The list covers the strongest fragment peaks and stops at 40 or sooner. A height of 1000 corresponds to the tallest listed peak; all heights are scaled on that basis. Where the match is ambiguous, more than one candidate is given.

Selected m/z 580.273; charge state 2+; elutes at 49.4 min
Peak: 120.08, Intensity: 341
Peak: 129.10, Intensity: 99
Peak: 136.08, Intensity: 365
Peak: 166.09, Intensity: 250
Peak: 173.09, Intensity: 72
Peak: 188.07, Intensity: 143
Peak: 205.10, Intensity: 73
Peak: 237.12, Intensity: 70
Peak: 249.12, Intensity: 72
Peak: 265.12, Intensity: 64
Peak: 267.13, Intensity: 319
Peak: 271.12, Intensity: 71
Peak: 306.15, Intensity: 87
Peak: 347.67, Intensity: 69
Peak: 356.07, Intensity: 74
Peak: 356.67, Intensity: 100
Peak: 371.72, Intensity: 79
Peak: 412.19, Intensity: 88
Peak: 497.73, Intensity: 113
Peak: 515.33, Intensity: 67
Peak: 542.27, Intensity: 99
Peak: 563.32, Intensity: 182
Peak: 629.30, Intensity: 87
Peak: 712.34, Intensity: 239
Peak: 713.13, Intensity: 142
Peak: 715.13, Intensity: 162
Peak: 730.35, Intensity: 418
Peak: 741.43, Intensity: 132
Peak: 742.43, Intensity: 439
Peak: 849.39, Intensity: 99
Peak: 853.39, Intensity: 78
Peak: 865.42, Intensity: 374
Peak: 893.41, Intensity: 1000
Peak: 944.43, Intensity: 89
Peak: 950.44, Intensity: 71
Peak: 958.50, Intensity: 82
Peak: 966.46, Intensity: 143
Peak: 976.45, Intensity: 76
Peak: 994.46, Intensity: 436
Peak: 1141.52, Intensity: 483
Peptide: REQQSTYTF, probability 0.99
Elemental formula: C50H74N14O18 | Calculated monoisotopic mass: 1158.5306 Da | Matched intensity: 64% | Bonds covered: 5 of 8 | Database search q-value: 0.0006 | Protein match: Protocadherin-1 (PCDH1, Q08174) | Protein positions: 675-683 | Protein's organism: Homo sapiens | Order not shown by the fragments: R1-Q4
Peak annotations:
Peak: 120.08, Intensity: 341 [immonium F]
Peak: 129.10, Intensity: 99 [none]
Peak: 136.08, Intensity: 365 [immonium Y]
Peak: 166.09, Intensity: 250 [y(1)]
Peak: 173.09, Intensity: 72 [none]
Peak: 188.07, Intensity: 143 [none]
Peak: 205.10, Intensity: 73 [none]
Peak: 237.12, Intensity: 70 [internal TY-CO]
Peak: 249.12, Intensity: 72 [y(2)-H2O]
Peak: 265.12, Intensity: 64 [internal TY]
Peak: 267.13, Intensity: 319 [y(2)]
Peak: 271.12, Intensity: 71 [none]
Peak: 306.15, Intensity: 87 [b(5)-H2O++]
Peak: 347.67, Intensity: 69 [none]
Peak: 356.07, Intensity: 74 [none]
Peak: 356.67, Intensity: 100 [b(6)-H2O++]
Peak: 371.72, Intensity: 79 [none]
Peak: 412.19, Intensity: 88 [y(3)-H2O]
Peak: 497.73, Intensity: 113 [b(8)++]
Peak: 515.33, Intensity: 67 [none]
Peak: 542.27, Intensity: 99 [b(4)]
Peak: 563.32, Intensity: 182 [none]
Peak: 629.30, Intensity: 87 [b(5)]
Peak: 712.34, Intensity: 239 [b(6)-H2O]
Peak: 713.13, Intensity: 142 [none]
Peak: 715.13, Intensity: 162 [none]
Peak: 730.35, Intensity: 418 [b(6)]
Peak: 741.43, Intensity: 132 [none]
Peak: 742.43, Intensity: 439 [none]
Peak: 849.39, Intensity: 99 [none]
Peak: 853.39, Intensity: 78 [none]
Peak: 865.42, Intensity: 374 [a(7)]
Peak: 893.41, Intensity: 1000 [b(7)]
Peak: 944.43, Intensity: 89 [none]
Peak: 950.44, Intensity: 71 [none]
Peak: 958.50, Intensity: 82 [none]
Peak: 966.46, Intensity: 143 [a(8)]
Peak: 976.45, Intensity: 76 [b(8)-H2O]
Peak: 994.46, Intensity: 436 [b(8)]
Peak: 1141.52, Intensity: 483 [none]

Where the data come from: Species: Homo sapiens. Recorded for this sample: material: primary tumor tissue (colon); clinical group: colorectal adenocarcinoma; extract: HLA class I peptides (W6/32 immunoprecipitation). The peptides under study were measured in the absence of a protease digestion step. The measurements were made on Orbitrap Ascend.